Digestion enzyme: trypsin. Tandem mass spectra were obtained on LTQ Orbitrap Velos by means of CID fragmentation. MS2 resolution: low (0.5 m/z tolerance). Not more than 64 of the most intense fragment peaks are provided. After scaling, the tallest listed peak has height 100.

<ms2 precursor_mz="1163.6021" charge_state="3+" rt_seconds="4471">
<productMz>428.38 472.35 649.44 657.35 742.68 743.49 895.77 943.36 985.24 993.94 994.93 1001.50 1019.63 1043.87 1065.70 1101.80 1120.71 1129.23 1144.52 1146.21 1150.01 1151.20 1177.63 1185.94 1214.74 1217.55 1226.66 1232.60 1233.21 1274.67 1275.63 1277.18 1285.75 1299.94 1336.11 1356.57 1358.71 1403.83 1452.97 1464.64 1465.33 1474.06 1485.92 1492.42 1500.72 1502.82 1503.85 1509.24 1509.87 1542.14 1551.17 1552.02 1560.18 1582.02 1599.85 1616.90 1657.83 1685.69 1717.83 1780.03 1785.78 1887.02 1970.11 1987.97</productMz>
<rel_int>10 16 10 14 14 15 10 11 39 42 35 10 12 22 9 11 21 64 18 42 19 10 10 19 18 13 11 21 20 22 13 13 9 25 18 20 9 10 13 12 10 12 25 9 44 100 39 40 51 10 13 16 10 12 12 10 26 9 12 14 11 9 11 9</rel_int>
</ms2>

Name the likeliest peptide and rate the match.
NIVFSGAETSILGNVPTATDLGGGPTEFGTLTPVR - 0.98

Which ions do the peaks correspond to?
1502.82 [b15] | 1129.23 [y23²⁺] | 1500.72 [b31-H2O²⁺] | 993.94 [y20²⁺] | 1509.24 [b31²⁺] | 985.24 [y20-H2O²⁺ or b20-H2O²⁺] | 1503.85 [b15 13C] | 1657.83 [b34²⁺] | 1274.67 [y12] | 1043.87 [y21²⁺] | 1120.71 [y10] | 1232.60 [b12] | 1233.21 [y25-H2O²⁺] | 1185.94 [y24²⁺] | 1214.74 [b12-H2O] | 1336.11 [y27²⁺] | 472.35 [y4] | 743.49 [y7] | 1275.63 [y12 13C] | 1217.55 [y11] | 1452.97 [b30²⁺] | 1717.83 [y17] | 1582.02 [y32²⁺] | 1019.63 [y9] | 1464.64 [y30²⁺] | 1226.66 [b26-H2O²⁺] | 1560.18 [b32²⁺] | 1616.90 [y16] | 1403.83 [b14] | 1001.50 [y9-H2O] | 1987.97 [b20] | 1285.75 [y26²⁺]

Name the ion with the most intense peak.
Identity of m/z 1502.82: b15 - the first 15 residues (NIVFSGAETSILGNV), charge 1+.

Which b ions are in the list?
b12, b14, b15, b20, b30, b31, b32 and b34.

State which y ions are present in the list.
y4, y7, y9, y10, y11, y12, y16, y17, y20, y21, y23, y24, y26, y27, y30 and y32.